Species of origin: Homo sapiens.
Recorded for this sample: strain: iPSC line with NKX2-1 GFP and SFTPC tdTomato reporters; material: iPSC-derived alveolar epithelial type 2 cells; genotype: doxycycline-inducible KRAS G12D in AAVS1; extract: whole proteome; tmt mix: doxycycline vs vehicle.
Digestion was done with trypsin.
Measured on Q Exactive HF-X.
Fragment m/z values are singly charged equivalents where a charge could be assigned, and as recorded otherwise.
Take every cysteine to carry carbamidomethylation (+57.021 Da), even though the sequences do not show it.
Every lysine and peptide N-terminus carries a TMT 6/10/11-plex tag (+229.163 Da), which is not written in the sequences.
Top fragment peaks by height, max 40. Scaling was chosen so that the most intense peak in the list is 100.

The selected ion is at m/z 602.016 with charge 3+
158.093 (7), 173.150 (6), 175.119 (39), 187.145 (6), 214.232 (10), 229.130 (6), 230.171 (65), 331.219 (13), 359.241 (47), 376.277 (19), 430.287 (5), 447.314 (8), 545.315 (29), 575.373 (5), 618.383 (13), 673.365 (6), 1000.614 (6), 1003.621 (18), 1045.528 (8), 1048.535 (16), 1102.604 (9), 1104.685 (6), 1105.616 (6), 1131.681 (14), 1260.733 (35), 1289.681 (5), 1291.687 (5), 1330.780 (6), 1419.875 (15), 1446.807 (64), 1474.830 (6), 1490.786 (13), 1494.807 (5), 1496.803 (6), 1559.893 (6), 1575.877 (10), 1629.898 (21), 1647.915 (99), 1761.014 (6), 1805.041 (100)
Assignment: TVDTKQAQDLAR
Conf.: very high
Could also be: none close
Mods: only the fixed ones
Monoisotopic mass: 1803.0256 Da
From protein: GTPase KRas (KRAS, P01116)
Protein positions: 124-135
Taxon: Homo sapiens
Precursor neutral mass: 1803.026 Da
Labelled peaks:
| m/z | ion |
|---|---|
| 158.093 | y1-17 |
| 175.119 | y1 |
| 229.130 | y2-17 |
| 230.171 | whole tag |
| 331.219 | b1 |
| 359.241 | y3 |
| 430.287 | b2 |
| 545.315 | b3 |
| 673.365 | y6 |
| 1003.621 | b5 |
| 1131.681 | b6 |
| 1330.780 | b8 |